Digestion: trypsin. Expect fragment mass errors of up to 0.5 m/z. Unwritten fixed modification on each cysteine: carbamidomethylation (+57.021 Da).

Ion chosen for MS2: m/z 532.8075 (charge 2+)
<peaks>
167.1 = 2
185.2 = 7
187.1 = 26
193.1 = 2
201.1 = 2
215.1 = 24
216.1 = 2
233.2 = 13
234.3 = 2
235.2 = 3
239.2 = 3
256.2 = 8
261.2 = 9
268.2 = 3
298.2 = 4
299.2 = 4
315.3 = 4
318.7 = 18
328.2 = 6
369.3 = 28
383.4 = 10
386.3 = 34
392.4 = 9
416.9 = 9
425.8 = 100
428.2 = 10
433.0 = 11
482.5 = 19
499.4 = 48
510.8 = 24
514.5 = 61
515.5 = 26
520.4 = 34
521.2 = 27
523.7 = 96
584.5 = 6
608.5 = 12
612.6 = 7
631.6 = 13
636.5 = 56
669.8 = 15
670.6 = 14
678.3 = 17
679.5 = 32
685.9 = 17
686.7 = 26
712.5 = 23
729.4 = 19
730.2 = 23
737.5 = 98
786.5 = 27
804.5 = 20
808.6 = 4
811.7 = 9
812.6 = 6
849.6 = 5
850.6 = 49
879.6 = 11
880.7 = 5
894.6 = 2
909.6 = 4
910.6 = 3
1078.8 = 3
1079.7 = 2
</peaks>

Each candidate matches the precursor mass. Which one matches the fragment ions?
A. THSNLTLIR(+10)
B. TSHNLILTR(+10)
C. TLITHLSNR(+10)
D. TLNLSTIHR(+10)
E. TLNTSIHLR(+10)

C fits best. The b and y ions that match come to 6 for A, 4 for B, 16 for C, 7 for D and 8 for E.

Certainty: 0.99
Assigned peaks: 425.8 [y7++], 737.5 [y6+], 523.7 [prec-H2O++], 636.5 [y5+], 850.6 [y7+], 499.4 [y4+], 386.3 [y3+], 679.5 [b6+], 369.3 [y3-NH3+ or y6++], 187.1 [a2+], 215.1 [b2+], 482.5 [y8++ or y4-NH3+], 416.9 [y7-H2O++], 185.2 [y1+], 328.2 [b3+], 299.2 [y2+]